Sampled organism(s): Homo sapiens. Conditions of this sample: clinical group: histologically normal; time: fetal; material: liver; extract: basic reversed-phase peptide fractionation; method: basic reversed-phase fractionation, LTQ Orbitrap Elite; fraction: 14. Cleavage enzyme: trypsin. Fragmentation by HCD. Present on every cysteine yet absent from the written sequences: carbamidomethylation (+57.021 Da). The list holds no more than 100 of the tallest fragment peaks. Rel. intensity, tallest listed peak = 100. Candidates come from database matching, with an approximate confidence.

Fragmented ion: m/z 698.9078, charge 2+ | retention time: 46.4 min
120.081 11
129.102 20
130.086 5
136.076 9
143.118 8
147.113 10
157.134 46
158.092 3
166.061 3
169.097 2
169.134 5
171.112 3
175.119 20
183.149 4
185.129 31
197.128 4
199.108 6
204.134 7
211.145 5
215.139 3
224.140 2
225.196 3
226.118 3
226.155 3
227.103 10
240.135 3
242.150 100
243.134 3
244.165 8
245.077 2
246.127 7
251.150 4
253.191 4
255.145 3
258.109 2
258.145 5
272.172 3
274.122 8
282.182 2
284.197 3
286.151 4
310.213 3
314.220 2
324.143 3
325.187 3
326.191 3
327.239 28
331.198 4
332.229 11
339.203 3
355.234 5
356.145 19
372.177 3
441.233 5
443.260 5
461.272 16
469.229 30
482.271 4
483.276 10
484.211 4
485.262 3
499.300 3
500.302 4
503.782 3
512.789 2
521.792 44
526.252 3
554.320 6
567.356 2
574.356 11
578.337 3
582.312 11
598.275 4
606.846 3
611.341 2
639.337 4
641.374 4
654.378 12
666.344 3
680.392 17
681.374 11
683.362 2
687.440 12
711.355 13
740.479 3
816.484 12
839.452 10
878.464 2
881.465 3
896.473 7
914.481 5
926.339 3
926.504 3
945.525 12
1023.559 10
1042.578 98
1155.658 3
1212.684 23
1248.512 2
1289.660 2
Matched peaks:
y1	147.113
y2	204.134
y3	332.229
y4	461.272
y5	574.356
y6	687.440
y7	816.484
y8	945.525
y9	1042.578
y9^2+	521.792
y10	1155.658
y10^2+	578.337
y11	1212.684
y11^2+	606.846
b2	185.129
b3	242.150
b4	355.234
y1-18	129.102
y1-17	130.086
y3-18	314.220
y4-18	443.260
y9-18^2+	512.789
y12-18^2+	654.378
b3-18	224.140
a2	157.134
a4	327.239
internal-IG-28	143.118
internal-IG	171.112
internal-LP-28	183.149
internal-PE-28	199.108
internal-LP	211.145
internal-EL-28	215.139
internal-PE	227.103
internal-EL	243.134
internal-Q(+0.98)K	258.145
internal-IGL	284.197
internal-PEE	356.145
internal-EEL	372.177
internal-LPEE	469.229
internal-EELI	485.262
internal-PEELI	582.312
internal-PEELIQ(+0.98)	711.355
Assignment: AIGLPEELIQ(+0.98)KGK
Assignment confidence: 0.99
Runners-up: nothing close
Modifications: deamidation on Q10
Elemental formula: C63H109N15O20
Intensity explained: 71%
Cleavages seen: 11 of 12
Organism: Homo sapiens
Precursor neutral mass: 1395.801 Da
Order taken from the database: A1-I2